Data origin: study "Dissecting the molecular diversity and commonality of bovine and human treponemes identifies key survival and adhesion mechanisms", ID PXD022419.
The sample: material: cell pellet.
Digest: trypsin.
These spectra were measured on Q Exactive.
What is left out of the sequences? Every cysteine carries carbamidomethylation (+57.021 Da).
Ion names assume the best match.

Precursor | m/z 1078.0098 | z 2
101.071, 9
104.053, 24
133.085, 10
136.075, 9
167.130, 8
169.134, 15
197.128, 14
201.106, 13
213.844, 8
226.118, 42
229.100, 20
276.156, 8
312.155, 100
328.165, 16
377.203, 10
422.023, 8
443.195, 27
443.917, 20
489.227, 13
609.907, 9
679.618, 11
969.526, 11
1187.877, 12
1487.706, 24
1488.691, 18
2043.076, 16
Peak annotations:
276.16	y2
377.20	y3
1487.71	y12
229.10	b2
328.17	b3
443.20	b4
201.11	a2
312.16	internal-PVD
101.07	Q immonium
104.05	M immonium
136.08	Y immonium
Peptide: MPVDPQPVYEMYTNLTEK - good
Formula: C96H147N21O31S2; Calculated mass: 2154.0013 Da; Bond coverage: 6 of 17; Protein match: Outer membrane protein beta-barrel domain-containing protein (FUT82_05695, A0AAE6M798); Protein positions: 155-172; Measured neutral mass: 2154.005 Da; Stretches of unproven order: M1-P2, P5-Q6, P7-L15, E17-K18